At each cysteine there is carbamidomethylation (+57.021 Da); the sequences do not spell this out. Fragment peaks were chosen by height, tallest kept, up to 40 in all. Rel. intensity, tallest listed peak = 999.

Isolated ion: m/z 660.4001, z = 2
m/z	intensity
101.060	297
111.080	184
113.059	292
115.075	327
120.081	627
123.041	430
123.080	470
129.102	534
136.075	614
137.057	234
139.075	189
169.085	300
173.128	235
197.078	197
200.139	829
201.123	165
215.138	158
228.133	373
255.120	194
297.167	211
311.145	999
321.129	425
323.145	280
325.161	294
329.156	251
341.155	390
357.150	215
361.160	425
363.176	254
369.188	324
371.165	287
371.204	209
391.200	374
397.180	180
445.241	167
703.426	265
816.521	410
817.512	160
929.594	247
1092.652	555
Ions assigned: 129.102: y(1)-H2O, 136.075: Y immonium, 200.139: a(2), 228.133: b(2), 391.200: b(3), 703.426: y(6), 816.521: y(7), 929.594: y(8), 1092.652: y(9)
ID: NLYIISVK[Lactyl]GIK
Certainty: unlikely
Measured neutral mass: 1318.786 Da

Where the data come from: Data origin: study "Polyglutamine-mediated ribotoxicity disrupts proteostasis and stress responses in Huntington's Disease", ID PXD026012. Species listed for the study: Homo sapiens and Mus musculus. Recorded for this sample: method: HCD, Orbitrap MS/MS peak list (MaxQuant). Enzymatic digestion was performed using trypsin. These are deconvoluted peaks, so an ion of higher charge, the precursor included, can appear at its 1+ m/z.